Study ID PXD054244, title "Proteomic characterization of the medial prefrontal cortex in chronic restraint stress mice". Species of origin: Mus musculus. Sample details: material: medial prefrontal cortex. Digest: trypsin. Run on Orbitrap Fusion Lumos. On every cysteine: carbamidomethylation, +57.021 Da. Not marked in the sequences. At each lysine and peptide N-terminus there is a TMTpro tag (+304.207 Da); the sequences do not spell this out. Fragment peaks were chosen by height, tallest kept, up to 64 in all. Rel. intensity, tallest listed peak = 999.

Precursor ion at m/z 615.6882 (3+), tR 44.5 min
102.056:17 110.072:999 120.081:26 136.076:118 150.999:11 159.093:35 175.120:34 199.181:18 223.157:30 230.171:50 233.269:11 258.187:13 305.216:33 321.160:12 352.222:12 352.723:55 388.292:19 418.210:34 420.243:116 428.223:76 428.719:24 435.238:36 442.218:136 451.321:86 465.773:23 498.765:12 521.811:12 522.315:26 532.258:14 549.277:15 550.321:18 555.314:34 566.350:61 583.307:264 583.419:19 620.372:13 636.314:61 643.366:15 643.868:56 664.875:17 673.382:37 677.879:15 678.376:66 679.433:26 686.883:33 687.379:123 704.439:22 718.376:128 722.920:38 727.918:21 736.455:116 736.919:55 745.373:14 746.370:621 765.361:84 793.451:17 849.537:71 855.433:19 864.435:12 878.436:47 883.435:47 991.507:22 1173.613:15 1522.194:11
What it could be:
#1 DYYHILGIDK (0.99)
Mods: only the fixed ones
Molecular formula: C74[13C]14H135N15[15N]4O23
Precursor error: +5.3 ppm
Bond coverage: 9 of 9
Protein: DnaJ homolog subfamily B member 4 (Dnajb4, Q9D832)
Protein positions: 4-13
Species: Mus musculus
Residues the ladder does not order: none
Peak labels: imm H at 110.072, imm Y at 136.076, cleaved tag at 305.216, b1 at 420.243, b4++ at 442.218, y1 at 451.321, b5++ at 498.765, a2 at 555.314, y2 at 566.350, b2 at 583.307, y3 at 679.433, a3 at 718.376, y4 at 736.455, b3 at 746.370, y5 at 849.537, a4 at 855.433, b4 at 883.435